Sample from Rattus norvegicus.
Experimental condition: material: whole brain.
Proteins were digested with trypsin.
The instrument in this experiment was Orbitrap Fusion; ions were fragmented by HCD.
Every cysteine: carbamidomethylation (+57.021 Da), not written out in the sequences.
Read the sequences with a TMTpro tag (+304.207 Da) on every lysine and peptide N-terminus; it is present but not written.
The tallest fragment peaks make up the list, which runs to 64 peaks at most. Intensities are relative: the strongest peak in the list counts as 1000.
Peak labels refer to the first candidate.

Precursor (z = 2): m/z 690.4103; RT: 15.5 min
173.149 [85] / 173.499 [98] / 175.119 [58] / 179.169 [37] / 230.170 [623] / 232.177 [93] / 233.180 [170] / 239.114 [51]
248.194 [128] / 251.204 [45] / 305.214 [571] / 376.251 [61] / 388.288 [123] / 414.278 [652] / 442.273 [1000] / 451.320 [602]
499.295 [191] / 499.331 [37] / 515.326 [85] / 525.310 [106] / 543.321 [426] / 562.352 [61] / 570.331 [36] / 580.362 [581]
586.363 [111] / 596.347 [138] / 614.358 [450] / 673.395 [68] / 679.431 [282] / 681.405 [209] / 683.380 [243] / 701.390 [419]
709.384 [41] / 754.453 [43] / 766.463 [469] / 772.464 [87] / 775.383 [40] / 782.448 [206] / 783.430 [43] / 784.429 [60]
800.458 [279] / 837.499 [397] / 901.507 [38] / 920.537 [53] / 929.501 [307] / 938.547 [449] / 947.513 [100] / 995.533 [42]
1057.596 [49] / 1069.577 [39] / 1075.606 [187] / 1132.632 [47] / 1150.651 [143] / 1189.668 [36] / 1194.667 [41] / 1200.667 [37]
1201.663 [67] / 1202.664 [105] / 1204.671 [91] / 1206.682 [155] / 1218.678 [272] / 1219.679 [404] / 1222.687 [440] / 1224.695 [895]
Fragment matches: y1 +K at 451.320 | y2 +E at 580.362 | y3 +V at 679.431 | y4 +S at 766.463 | y5 +A at 837.499 | y6 +T at 938.547 | b1 +H at 442.273 | b2 +T at 543.321 | b3 +A at 614.358 | b4 +S at 701.390 | b5 +V at 800.458 | b6 +E at 929.501 | y2-H2O at 562.352 | y6-H2O at 920.537 | b2-H2O at 525.310 | b3-H2O at 596.347 | b4-H2O at 683.380 | b5-H2O at 782.448 | a1 at 414.278 | a2 at 515.326 | a3 at 586.363 | a4 at 673.395 | a5 at 772.464 | a6 at 901.507 | precursor-H2O²⁺ at 681.405 | whole tag at 305.214
Candidate peptides:
1) HTASVEK - almost certain
PTMs: only the fixed ones; Calculated monoisotopic mass: 1378.8066 Da; Cleavages seen: 6 of 6; Precursor neutral mass: 1378.806 Da